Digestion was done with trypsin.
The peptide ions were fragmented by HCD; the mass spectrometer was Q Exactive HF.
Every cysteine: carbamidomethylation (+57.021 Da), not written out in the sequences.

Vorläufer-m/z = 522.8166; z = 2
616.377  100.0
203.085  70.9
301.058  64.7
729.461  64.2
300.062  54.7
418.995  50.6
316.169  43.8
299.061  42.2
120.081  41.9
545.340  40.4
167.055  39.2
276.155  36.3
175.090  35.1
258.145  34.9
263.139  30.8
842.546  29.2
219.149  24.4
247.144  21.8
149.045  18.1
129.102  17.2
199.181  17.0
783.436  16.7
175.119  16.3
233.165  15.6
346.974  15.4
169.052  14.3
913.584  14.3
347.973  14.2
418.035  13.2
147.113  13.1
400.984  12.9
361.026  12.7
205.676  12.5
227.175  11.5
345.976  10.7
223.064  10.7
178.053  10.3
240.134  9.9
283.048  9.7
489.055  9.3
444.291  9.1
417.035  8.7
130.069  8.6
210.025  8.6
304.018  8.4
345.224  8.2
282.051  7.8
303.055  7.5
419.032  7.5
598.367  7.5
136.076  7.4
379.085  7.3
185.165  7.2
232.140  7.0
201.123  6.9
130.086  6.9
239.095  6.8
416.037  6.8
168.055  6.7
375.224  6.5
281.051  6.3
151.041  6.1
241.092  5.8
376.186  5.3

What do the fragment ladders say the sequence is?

Converting the precursor at m/z 522.8166 (2+) to neutral mass gives 1043.619 Da.

From the C-terminus, the y series, with water plus one proton (19.018) as its origin:
y1 175.119: +156.101 = R
y2 232.140: +57.021 = G
y3 345.224: +113.084 = L/I
y4 444.291: +99.067 = V
y5 545.340: +101.049 = T
y6 616.377: +71.037 = A
y7 729.461: +113.084 = L/I
y8 842.546: +113.085 = L/I
y9 913.584: +71.038 = A
From the final y ion to the whole peptide (MH+): 131.04 = M

In the b series, reading runs from the N-terminus and begins at a proton (1.007):
b2 203.085: +202.078 = tentatively A + M, or D + S, or T + T, order unknown
b3 316.169: +113.084 = L/I

matched_peptide = MALLATVLGR; calculated_mass = 1043.616 Da. Telling L from I takes more than these masses.

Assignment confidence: confident
Peak assignments:
| m/z | ion |
|---|---|
| 616.377 | y6 |
| 203.085 | b2 |
| 729.461 | y7 |
| 316.169 | b3 |
| 545.340 | y5 |
| 175.090 | a2 |
| 842.546 | y8 |
| 175.119 | y1 |
| 913.584 | y9 |
| 444.291 | y4 |
| 345.224 | y3 |
| 598.367 | y6-H2O |
| 232.140 | y2 |